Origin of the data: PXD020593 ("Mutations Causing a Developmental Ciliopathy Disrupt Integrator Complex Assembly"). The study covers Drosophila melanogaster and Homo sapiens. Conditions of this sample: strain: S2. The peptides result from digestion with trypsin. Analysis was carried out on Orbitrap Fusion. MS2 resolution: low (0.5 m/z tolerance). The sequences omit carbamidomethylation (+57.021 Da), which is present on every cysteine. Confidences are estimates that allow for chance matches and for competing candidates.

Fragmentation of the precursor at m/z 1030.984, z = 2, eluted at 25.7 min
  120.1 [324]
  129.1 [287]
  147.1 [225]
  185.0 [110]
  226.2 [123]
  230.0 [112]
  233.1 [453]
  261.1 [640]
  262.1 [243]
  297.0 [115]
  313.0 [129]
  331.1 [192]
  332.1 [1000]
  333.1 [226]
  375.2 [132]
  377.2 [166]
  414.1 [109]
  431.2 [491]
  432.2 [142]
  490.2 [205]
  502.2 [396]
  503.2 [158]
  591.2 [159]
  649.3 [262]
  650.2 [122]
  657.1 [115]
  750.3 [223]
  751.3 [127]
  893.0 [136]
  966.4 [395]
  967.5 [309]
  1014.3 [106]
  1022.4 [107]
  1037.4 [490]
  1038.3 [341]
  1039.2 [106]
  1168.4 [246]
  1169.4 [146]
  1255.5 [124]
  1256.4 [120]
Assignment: LFNDTTNSMASETFAVANK
How sure: 0.99
Calculated monoisotopic mass: 2059.9521 Da; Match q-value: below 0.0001; Protein match: Ran GTPase-activating protein (RanGAP, Q9VIW3); Residues: 429-447; Species: Drosophila melanogaster; Residues the ladder does not order: L1-N3, T6-N7, S11-E12, A17-N18
What each peak is:
mz,ion
147.1,y1
332.1,y3
431.2,y4
502.2,y5
649.3,y6
750.3,y7
966.4,y9
1037.4,y10
1168.4,y11
1255.5,y12
375.2,b3
490.2,b4
591.2,b5
414.1,y4-NH3
233.1,a2
261.1,y2 or b2
120.1,Imm-F
432.2,y4 isotope
503.2,y5 isotope
650.2,y6 isotope
751.3,y7 isotope
967.5,y9 isotope
1038.3,y10 isotope
1169.4,y11 isotope
1256.4,y12 isotope